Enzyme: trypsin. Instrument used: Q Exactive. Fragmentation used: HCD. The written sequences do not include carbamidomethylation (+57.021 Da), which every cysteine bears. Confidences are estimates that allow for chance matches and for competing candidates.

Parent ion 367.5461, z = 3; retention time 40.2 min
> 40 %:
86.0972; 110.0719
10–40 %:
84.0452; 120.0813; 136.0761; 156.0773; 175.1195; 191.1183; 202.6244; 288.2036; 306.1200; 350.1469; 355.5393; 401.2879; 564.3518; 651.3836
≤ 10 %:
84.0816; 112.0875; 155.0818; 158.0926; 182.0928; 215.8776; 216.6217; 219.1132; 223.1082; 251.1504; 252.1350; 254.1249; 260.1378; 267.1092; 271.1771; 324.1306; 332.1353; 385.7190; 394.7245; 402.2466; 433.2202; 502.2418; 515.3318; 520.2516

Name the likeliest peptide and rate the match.
QALHSYILR
Assignment confidence: secure, 99%

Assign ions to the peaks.
84.0452: imm(Q-NH3); 86.0972: imm(L/I); 110.0719: imm(H); 112.0875: imm(R-NH3); 136.0761: imm(Y); 158.0926: y1-NH3; 175.1195: y1; 182.0928: b2-H2O; 216.6217: b4-H2O++; 251.1504: int(LH); 260.1378: b5-H2O++; 271.1771: y2-NH3; 288.2036: y2; 385.7190: y6-H2O++; 394.7245: y6++; 401.2879: y3; 433.2202: b4-NH3; 520.2516: b5-NH3; 564.3518: y4; 651.3836: y5

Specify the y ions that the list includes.
y1, y2, y3, y4, y5 and y6.

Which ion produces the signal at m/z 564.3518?
m/z 564.3518 = y4; the last 4 residues (YILR), charge 1+.

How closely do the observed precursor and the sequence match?
Using the theoretical m/z of 367.5452, one obtains an error of +2.4 ppm.